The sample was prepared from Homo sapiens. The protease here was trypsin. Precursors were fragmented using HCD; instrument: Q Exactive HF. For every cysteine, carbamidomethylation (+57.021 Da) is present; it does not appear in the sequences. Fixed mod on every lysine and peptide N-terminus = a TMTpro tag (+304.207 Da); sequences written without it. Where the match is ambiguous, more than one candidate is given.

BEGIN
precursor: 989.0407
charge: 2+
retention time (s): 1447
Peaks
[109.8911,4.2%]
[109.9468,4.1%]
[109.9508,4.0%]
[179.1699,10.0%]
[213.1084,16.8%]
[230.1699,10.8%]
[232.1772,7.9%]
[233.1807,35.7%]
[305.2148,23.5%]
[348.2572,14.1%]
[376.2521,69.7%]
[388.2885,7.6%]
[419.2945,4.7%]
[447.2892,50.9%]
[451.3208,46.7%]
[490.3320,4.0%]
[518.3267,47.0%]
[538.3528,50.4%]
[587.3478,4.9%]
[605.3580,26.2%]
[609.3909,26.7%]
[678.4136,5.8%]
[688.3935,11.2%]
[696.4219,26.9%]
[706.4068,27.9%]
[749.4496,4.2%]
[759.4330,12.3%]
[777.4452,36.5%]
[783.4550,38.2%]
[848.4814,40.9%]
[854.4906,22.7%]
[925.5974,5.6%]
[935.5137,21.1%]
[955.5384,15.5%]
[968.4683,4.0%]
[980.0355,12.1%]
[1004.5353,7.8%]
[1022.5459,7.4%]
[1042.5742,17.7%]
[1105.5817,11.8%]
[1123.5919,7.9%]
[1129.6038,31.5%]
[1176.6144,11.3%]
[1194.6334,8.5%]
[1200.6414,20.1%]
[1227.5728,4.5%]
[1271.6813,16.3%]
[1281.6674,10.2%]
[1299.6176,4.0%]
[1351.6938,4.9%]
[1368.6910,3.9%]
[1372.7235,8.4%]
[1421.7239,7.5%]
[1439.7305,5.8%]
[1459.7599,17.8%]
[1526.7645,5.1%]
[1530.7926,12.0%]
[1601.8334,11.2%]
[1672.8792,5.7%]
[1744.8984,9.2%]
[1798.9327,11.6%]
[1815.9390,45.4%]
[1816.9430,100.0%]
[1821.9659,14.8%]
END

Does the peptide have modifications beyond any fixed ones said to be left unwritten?
None.

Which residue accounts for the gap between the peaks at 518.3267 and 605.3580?
Delta = 87.0313; match: serine (S) (residue mass 87.0320).

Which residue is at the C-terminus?
K, lysine.

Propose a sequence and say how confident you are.
AAASTAASSTASSASK [very strong, 99%]

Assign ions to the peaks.
305.2148: whole tag, 348.2572: a1, 376.2521: b1, 419.2945: a2, 447.2892: b2, 451.3208: y1, 490.3320: a3, 518.3267: b3, 538.3528: y2, 587.3478: b4-H2O, 605.3580: b4, 609.3909: y3, 678.4136: y4-H2O, 688.3935: b5-H2O, 696.4219: y4, 706.4068: b5, 749.4496: a6, 759.4330: b6-H2O, 777.4452: b6, 783.4550: y5, 848.4814: b7, 854.4906: y6, 935.5137: b8, 955.5384: y7, 980.0355: p-H2O^2, 1004.5353: b9-H2O, 1022.5459: b9, 1042.5742: y8, 1105.5817: b10-H2O, 1123.5919: b10, 1129.6038: y9, 1176.6144: b11-H2O, 1194.6334: b11, 1200.6414: y10, 1271.6813: y11, 1281.6674: b12, 1368.6910: b13, 1372.7235: y12, 1421.7239: b14-H2O, 1439.7305: b14, 1459.7599: y13, 1526.7645: b15, 1530.7926: y14, 1601.8334: y15

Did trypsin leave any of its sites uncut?
No, none.

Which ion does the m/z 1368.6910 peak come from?
mz=1368.6910; ion=b13; description=the first 13 residues (AAASTAASSTASS), charge 1+